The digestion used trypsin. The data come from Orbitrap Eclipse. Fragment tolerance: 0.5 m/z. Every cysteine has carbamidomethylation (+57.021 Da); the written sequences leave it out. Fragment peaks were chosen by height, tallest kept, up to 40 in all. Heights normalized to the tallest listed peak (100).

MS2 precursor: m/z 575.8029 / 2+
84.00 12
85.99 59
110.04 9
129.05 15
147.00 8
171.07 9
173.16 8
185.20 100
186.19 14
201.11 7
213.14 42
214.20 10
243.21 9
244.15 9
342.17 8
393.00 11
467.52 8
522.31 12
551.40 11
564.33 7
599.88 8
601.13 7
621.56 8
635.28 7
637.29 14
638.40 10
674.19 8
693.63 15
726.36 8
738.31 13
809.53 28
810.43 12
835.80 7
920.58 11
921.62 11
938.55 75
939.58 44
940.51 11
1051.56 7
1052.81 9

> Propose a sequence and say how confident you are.
VLEATDEFVK (prob. 0.99)

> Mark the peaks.
147.00: y1+ +K | 522.31: y4+ +EFV | 637.29: y5+ +D | 738.31: y6+ +T | 809.53: y7+ +A | 938.55: y8+ +E | 1051.56: y9+ +L | 213.14: b2+ +VL | 342.17: b3+ +E | 129.05: y1-H2O+ | 185.20: a2+ | 85.99: imm. L/I | 810.43: y7+ isotope | 939.58: y8+ isotope

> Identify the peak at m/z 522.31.
It is y4+ at m/z 522.31: the last 4 residues (EFVK), charge 1+.

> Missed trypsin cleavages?
No.